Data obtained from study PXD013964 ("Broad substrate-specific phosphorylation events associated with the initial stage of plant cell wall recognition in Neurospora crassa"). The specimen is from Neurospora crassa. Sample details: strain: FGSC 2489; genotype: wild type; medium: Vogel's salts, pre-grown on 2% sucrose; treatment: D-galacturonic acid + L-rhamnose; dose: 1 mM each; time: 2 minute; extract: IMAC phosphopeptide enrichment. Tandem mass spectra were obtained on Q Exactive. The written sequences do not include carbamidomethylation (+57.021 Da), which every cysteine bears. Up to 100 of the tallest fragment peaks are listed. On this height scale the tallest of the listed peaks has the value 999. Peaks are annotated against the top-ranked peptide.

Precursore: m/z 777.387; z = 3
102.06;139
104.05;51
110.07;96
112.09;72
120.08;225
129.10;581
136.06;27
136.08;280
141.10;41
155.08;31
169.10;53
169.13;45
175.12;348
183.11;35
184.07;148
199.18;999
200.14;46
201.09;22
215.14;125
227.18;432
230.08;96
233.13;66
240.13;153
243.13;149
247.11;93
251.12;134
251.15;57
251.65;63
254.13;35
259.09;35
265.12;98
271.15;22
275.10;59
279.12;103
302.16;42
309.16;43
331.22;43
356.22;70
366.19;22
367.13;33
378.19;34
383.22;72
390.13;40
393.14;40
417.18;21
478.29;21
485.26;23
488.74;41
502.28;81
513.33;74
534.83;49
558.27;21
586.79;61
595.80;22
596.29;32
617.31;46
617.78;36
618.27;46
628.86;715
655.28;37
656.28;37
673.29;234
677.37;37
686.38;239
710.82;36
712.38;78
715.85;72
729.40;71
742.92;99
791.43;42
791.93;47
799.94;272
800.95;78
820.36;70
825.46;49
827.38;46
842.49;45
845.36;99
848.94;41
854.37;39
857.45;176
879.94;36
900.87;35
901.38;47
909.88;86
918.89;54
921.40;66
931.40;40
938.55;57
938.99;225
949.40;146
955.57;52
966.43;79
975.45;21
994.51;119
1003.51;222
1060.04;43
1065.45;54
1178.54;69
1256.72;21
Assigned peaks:
199.18 a2
628.86 y11-H3PO4^2
227.18 b2
175.12 y1
136.08 imm Y
799.94 y14-H3PO4^2
686.38 y12-H3PO4^2
938.99 y16-H3PO4^2
1003.51 y17-H3PO4^2
857.45 y15-H3PO4^2
243.13 int(LE)
102.06 imm E
215.14 int(LE-CO)
742.92 y13-H3PO4^2
230.08 int(DN)
513.33 y4-H3PO4
112.09 imm R-NH3
729.40 y6-H3PO4
356.22 b3
955.57 y8-H3PO4
104.05 imm M
534.83 y9-H3PO4^2
827.38 y6
842.49 y7-H3PO4
1060.04 y18-H3PO4^2
331.22 y2
302.16 int(GMI)
848.94 y14^2
393.14 int(YDN)
478.29 y8-H3PO4^2
1256.72 y11-H3PO4
417.18 int(IDGM)
Possible peptides:
#1 LLEYDNIDGMILLSELS(+79.97)RR (confidence 85%)
#2 LLEYDNIDGMILLS(+79.97)ELSRR (confidence 15%)
Mods: phosphorylation on S17; Molecular formula: C98H165N26O35PS; Matched intensity: 53%; Backbone bonds with an ion: 6 of 18; Order not fixed by the main ion series: Y4-D5, N6-L13, S14-S17